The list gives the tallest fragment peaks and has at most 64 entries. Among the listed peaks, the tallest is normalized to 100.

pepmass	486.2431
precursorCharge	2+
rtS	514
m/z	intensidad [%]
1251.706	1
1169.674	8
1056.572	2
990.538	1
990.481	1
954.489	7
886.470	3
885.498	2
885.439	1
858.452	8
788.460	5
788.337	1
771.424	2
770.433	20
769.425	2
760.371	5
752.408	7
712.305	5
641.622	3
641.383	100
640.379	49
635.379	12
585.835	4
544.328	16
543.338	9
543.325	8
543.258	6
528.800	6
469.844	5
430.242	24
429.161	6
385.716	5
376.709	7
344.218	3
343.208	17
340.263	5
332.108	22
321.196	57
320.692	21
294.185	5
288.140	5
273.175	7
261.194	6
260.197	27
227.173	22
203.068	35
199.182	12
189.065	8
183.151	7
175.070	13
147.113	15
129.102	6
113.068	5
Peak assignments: 343.208 = y3, 430.242 = y4, 543.325 = y5, 640.379 = y6, 320.692 = y6++, 769.425 = y7, 203.068 = b2, 332.108 = b3, 429.161 = b4, 175.070 = a2
Putative peptide: SDEPLSAPR
P(correct): 99%
Not ruled out: n/a
Calculated mass: 970.4720 Da | Mass error: -0.3 ppm | Intensity explained: 31% | Order taken from the database: S1-D2, A7-R9

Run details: Digested with trypsin. What were the spectra measured on? TripleTOF 6600+.